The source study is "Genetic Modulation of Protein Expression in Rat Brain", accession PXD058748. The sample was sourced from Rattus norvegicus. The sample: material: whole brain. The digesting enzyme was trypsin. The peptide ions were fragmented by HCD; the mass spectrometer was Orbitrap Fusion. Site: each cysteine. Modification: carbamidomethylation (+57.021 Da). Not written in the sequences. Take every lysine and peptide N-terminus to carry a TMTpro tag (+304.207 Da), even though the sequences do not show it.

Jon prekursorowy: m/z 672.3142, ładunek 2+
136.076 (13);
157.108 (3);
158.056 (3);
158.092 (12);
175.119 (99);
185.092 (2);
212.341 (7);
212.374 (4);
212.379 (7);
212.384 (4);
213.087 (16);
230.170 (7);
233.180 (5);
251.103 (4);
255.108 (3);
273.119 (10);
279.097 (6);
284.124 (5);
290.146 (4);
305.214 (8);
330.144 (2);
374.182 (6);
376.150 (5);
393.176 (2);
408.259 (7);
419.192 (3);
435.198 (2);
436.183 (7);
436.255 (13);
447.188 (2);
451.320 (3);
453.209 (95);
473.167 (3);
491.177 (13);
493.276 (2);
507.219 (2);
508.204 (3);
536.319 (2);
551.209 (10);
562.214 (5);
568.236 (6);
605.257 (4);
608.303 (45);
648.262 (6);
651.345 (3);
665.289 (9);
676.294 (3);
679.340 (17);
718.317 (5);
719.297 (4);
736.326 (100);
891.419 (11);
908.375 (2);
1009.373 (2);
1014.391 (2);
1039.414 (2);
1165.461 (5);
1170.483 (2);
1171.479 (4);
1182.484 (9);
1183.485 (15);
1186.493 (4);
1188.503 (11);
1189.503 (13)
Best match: MGDAPDYDR
Estimated confidence: confident
Could also be: nothing close
Modifications: only the fixed ones; Formula: C50[13C]7H87N13[15N]2O20S; Calculated monoisotopic mass: 1342.6148 Da; Precursor mass error: -0.7 ppm; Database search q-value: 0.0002; Precursor neutral mass: 1342.614 Da; Order not fixed by the main ion series: none
Explained peaks: 136.076 (Imm-Y), 157.108 (y1-H2O), 158.092 (y1-NH3), 175.119 (y1), 185.092 (int(PD-CO)), 213.087 (int(PD)), 251.103 (int(DY-CO)), 273.119 (y2-NH3), 279.097 (int(DY)), 284.124 (int(DAP)), 290.146 (y2), 305.214 (intact tag), 376.150 (int(PDY)), 408.259 (a1), 435.198 (y3-H2O), 436.183 (y3-NH3), 436.255 (b1), 447.188 (int(APDY)), 453.209 (y3), 491.177 (int(PDYD)), 493.276 (b2), 551.209 (y4-NH3), 568.236 (y4), 608.303 (b3), 648.262 (y5-NH3), 651.345 (a4), 665.289 (y5), 679.340 (b4), 718.317 (y6-H2O), 719.297 (y6-NH3), 736.326 (y6), 891.419 (b6), 908.375 (y8)